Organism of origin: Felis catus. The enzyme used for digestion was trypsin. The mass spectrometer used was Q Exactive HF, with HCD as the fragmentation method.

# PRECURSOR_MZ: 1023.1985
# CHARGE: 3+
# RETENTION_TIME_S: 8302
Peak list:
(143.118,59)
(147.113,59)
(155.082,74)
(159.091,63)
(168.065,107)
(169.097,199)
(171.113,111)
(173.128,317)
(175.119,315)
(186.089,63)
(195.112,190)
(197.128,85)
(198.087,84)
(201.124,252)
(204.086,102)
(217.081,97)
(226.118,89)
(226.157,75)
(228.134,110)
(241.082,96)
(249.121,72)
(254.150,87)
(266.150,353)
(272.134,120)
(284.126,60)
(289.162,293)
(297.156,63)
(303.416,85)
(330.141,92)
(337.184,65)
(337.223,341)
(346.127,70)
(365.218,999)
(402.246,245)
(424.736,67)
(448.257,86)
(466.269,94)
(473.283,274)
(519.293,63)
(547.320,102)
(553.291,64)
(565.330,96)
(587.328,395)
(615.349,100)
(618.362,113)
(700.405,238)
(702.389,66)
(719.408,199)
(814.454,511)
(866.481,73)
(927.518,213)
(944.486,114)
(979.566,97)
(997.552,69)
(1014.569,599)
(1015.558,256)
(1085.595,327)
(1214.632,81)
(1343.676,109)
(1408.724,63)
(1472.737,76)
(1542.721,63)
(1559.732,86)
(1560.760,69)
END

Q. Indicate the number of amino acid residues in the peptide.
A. It has 30 residues.

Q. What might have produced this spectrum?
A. TVPPAVPGVTFLSGGQSEEEASLNLNAINR, probability 99%

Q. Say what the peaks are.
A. {"365.218": "int VPPA", "1014.569": "y9", "814.454": "y7", "587.328": "y5", "266.150": "int PPA", "1085.595": "y10", "173.128": "a2", "175.119": "y1", "289.162": "y2", "473.283": "y4", "201.124": "b2", "402.246": "y3", "700.405": "y6", "169.097": "int PA", "719.408": "b8", "195.112": "int PP", "272.134": "y2-NH3", "171.113": "int AV", "228.134": "int LN", "1343.676": "y12", "547.320": "b6-H2O", "615.349": "int PGVTFL", "217.081": "int SE", "565.330": "b6", "466.269": "b5", "330.141": "int SGGQ", "254.150": "int VPG", "448.257": "b5-H2O", "197.128": "int VP", "1472.737": "y13", "155.082": "int PG", "249.121": "int TF", "346.127": "int SEE", "997.552": "y9-NH3", "519.293": "int PPAVPG", "186.089": "int GQ", "1542.721": "y14-NH3", "143.118": "int AV-CO"}

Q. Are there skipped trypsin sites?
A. No missed cleavages.

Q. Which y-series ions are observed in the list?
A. y1, y2, y3, y4, y5, y6, y7, y9, y10, y12 and y13.

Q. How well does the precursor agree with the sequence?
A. theoretical_mz=1023.1947; error=+3.7 ppm.